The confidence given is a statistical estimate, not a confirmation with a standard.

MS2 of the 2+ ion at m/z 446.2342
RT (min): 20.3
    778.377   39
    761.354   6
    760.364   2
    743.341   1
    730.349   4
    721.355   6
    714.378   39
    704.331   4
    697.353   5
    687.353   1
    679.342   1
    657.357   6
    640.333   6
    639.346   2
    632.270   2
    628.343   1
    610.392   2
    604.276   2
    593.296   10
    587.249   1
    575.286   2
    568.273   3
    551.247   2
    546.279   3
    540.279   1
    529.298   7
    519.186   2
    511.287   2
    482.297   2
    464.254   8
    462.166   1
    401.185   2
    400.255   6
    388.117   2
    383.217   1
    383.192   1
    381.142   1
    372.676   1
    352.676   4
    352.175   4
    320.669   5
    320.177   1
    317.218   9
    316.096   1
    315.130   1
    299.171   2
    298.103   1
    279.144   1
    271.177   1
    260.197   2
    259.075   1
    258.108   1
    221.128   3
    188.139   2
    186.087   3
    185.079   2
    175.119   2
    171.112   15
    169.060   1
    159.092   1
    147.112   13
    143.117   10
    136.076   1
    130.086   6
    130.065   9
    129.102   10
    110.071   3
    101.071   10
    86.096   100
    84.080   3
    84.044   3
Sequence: LGQEM[Oxidation]GIK
Confidence: almost certain, 99%
Calculated mass: 890.4532 Da; Mass error: +0.8 ppm; Explained intensity: 80%; Bonds covered: 7 of 7; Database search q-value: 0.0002; Observed mass: 890.454 Da
Identified fragments: 84.04 (imm(E-H2O)), 84.08 (imm(K-NH3)), 86.10 (imm(L/I)), 101.07 (imm(Q)), 129.10 (y1-H2O), 130.09 (y1-NH3), 143.12 (a2), 147.11 (y1), 171.11 (b2), 186.09 (int. GQ), 258.11 (int. QE), 260.20 (y2), 271.18 (a3), 299.17 (b3), 315.13 (int. GQE), 317.22 (y3), 352.18 (y6-H2O(2+)), 400.26 (y4-CH4SO), 462.17 (int. GQEM[Oxidation]), 464.25 (y4), 529.30 (y5-CH4SO), 568.27 (b6-CH4SO), 575.29 (y5-H2O), 593.30 (y5), 604.28 (a6), 632.27 (b6), 657.36 (y6-CH4SO), 704.33 (y6-NH3), 714.38 (y7-CH4SO), 721.36 (y6), 760.36 (y7-H2O), 761.35 (y7-NH3), 778.38 (y7)

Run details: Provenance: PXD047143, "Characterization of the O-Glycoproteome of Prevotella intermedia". The sample was prepared from Prevotella intermedia ATCC 25611 = DSM 20706. Sample conditions: strain: ATCC 25611. Proteolysis: trypsin. Source instrument: Orbitrap Fusion Lumos.